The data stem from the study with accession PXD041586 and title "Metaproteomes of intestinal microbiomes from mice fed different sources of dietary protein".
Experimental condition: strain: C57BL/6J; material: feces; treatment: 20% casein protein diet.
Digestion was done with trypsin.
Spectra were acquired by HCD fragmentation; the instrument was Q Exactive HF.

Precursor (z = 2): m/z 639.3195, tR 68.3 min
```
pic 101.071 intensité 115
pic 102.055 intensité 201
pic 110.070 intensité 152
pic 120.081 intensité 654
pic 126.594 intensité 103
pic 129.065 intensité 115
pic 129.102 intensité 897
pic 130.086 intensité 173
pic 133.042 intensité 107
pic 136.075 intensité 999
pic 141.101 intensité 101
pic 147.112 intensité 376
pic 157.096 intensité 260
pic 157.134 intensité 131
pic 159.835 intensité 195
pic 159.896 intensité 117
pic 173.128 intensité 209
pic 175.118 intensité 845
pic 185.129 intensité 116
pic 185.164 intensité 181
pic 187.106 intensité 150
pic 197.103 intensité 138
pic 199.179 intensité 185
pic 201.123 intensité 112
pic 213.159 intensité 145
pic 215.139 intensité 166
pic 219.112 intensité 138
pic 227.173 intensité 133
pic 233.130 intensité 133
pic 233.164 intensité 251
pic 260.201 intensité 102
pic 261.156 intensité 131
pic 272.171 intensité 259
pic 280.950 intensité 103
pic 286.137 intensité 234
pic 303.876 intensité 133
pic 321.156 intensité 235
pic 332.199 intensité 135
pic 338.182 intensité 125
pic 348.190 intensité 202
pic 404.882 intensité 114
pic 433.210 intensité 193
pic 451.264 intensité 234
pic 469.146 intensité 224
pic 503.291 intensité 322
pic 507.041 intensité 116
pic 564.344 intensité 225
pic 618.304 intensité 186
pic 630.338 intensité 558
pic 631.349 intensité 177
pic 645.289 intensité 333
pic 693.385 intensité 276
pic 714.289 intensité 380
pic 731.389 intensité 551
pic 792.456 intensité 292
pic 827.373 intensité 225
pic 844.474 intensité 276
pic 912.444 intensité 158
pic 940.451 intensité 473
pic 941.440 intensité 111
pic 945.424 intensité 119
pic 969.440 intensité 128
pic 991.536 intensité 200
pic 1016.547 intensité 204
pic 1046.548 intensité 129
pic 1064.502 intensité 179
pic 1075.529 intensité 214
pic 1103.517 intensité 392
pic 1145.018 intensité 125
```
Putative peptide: C[Pyro-carbamidomethyl]EGRVEILYR [leaning]
Fragment matches:
175.12,y1
338.18,y2
451.26,y3
564.34,y4
693.39,y5
792.46,y6
503.29,y8++
714.29,b6
827.37,b7
940.45,b8
1103.52,b9
321.16,y2-NH3
469.15,b4-NH3
102.06,imm. E
136.08,imm. Y